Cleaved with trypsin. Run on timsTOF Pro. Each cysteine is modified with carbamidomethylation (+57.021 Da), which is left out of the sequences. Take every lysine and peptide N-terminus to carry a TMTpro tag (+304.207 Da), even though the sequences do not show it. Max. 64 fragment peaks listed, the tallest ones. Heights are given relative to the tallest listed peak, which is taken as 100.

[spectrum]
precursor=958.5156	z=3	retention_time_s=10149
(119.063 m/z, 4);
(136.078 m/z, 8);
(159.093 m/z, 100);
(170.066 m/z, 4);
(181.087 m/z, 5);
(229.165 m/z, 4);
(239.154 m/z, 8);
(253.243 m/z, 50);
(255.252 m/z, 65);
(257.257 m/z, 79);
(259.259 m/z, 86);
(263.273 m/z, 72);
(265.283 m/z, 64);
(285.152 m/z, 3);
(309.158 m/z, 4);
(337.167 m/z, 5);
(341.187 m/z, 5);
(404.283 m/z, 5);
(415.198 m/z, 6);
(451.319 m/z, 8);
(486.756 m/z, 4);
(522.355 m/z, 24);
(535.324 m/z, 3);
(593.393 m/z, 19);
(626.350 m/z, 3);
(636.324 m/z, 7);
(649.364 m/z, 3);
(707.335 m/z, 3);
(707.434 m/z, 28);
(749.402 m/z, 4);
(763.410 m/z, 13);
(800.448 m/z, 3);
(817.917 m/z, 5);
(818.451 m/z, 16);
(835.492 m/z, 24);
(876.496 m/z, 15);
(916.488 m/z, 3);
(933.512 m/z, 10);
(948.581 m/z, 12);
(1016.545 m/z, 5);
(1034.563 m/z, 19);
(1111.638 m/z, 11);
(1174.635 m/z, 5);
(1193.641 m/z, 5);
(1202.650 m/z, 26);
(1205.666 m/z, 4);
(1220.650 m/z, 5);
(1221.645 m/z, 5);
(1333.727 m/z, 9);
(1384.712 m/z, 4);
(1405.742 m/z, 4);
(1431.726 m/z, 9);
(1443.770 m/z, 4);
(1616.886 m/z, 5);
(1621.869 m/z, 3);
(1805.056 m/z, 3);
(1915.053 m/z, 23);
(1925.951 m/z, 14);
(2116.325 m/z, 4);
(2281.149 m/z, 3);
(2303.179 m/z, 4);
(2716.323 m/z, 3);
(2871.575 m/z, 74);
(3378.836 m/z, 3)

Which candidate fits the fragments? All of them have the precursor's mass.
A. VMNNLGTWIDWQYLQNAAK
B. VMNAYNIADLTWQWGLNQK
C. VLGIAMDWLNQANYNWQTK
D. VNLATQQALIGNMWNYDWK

A, namely VMNNLGTWIDWQYLQNAAK. Tally of matched b and y ions: 18 for A, 4 for B, 3 for C and 2 for D.

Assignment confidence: 0.99
What each peak is:
- imm. Y, 136.078
- imm. W, 159.093
- b1, 404.283
- internal-WID, 415.198
- y1, 451.319
- y2, 522.355
- b2, 535.324
- y3, 593.393
- b3, 649.364
- y4, 707.434
- b4, 763.410
- y11-H2O^2, 818.451
- y5, 835.492
- b5, 876.496
- b6-NH3, 916.488
- b6, 933.512
- y6, 948.581
- b7-H2O, 1016.545
- b7, 1034.563
- y7, 1111.638
- b8, 1220.650
- b8 M+1, 1221.645
- b9, 1333.727
- b10-NH3, 1431.726
- b13, 1925.951
- b16, 2281.149